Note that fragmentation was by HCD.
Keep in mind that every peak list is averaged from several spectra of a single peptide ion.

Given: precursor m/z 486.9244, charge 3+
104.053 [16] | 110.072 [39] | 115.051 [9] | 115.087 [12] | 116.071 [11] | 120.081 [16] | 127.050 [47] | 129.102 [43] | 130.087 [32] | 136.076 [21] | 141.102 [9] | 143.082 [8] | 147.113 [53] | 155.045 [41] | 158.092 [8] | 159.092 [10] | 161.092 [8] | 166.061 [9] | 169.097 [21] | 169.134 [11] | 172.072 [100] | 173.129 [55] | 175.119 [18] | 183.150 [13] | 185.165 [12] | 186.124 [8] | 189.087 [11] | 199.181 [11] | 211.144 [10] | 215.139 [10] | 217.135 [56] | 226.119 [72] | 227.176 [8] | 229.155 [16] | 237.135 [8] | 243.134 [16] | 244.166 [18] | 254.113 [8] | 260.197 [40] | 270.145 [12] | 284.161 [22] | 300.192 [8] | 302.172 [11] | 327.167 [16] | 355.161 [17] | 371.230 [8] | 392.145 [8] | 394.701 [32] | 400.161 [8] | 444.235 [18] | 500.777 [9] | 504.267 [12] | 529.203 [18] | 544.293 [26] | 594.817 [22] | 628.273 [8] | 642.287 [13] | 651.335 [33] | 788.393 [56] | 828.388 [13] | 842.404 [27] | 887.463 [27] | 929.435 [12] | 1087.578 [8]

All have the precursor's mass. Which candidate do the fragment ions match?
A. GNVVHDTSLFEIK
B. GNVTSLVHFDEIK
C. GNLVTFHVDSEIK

Which one? B, GNVTSLVHFDEIK. Tally of matched b and y ions: 4 for A, 13 for B and 3 for C.

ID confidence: 0.99
Identified fragments:
147.113	y1 +K
260.197	y2 +I
504.267	y4 +DE
651.335	y5 +F
788.393	y6 +H
394.701	y6^2
887.463	y7 +V
444.235	y7^2
500.777	y8^2 +L
1087.578	y9 +S
544.293	y9^2
594.817	y10^2 +T
172.072	b2 +GN
129.102	y1-H2O
130.087	y1-NH3
371.230	y3-H2O
155.045	b2-NH3
254.113	b3-NH3
355.161	b4-NH3
161.092	int TS-CO
189.087	int TS
215.139	int EI-CO
237.135	int VH
243.134	int EI
284.161	int TSL-H2O
300.192	int SLV
302.172	int TSL
392.145	int FDE
400.161	int HFD
529.203	int HFDE
110.072	Imm-H
120.081	Imm-F